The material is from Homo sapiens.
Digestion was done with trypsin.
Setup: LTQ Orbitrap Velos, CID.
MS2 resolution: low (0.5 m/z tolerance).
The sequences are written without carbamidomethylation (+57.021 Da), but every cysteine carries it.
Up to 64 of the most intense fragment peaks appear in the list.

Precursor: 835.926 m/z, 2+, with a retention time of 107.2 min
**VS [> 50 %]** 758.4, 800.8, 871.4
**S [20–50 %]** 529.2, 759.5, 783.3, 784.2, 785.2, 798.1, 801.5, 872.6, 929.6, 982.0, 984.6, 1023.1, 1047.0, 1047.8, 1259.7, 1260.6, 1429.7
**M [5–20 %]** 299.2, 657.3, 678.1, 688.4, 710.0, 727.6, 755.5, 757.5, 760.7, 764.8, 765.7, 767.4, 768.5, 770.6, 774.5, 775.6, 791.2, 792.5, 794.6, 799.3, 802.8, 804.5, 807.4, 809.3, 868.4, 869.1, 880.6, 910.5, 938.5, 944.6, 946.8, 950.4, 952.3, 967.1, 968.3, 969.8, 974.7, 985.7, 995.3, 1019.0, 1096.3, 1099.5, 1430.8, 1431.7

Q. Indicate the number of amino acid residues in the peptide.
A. The peptide has 14 residues.

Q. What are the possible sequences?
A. LQGICDLLTQTENR(+10)
Conf.: 99%

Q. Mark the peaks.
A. 758.4 -> y6, 871.4 -> y7, 759.5 -> y6 isotope, 1259.7 -> y10, 529.2 -> y4, 1429.7 -> y12, 1260.6 -> y10 isotope, 783.3 -> b7-NH3, 984.6 -> y8, 872.6 -> y7 isotope, 1099.5 -> y9, 1430.8 -> y12 isotope, 657.3 -> y5, 299.2 -> y2 or b3

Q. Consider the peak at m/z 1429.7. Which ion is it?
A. The ion y12 accounts for m/z 1429.7: the last 12 residues (GICDLLTQTENR), charge 1+.

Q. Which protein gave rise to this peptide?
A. Dystonin (DST, Q03001), residues 3649 to 3662.

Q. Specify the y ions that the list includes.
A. y4, y5, y6, y7, y8, y9, y10 and y12.

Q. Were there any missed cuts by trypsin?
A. None present.